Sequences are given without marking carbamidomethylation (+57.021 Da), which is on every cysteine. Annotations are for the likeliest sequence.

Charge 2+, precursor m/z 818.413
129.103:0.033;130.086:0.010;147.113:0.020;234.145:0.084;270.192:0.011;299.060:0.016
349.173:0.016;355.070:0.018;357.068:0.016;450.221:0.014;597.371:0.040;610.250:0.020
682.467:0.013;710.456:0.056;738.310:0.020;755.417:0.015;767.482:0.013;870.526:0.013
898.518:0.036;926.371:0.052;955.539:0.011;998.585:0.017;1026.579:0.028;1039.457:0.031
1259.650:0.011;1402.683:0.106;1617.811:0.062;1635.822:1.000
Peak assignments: 147.113 y1 +K | 234.145 y2 +S | 349.173 y3 +D | 450.221 y4 +T | 610.250 y5 +C | 738.310 y7 +GA | 926.371 y9 +GM | 1039.457 y10 +I | 270.192 b2 +LR | 597.371 b5 +DIV | 710.456 b6 +I | 767.482 b7 +G | 898.518 b8 +M | 955.539 b9 +G | 1026.579 b10 +A | 1402.683 b13 +CTD | 129.103 y1-H2O | 130.086 y1-NH3 | 870.526 a8 | 998.585 a10 | 1635.822 p
ID: LRDIVIGMGACTDSK
Chance of being right: 99%
Next best: none close
Molecular formula: C67H118N20O23S2; Monoisotopic mass: 1634.8120 Da; Explained intensity: 91%; Bonds covered: 11 of 14; From protein: Purine nucleoside phosphorylase DeoD-type (deoD, A0A144DXX3); Protein's organism: Enterobacter cloacae; Precursor neutral mass: 1634.811 Da; Order not shown by the fragments: L1-R2, D3-V5

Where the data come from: organism=Enterobacter cloacae. Conditions of this sample: strain: ATCC 23355; material: cell lysate; extract: streptavidin enrichment of click-labelled proteins. The protein sample was treated with trypsin for digestion. Instrument = Q Exactive Plus. Where isotope peaks gave a fragment's charge, it was converted to its singly charged m/z.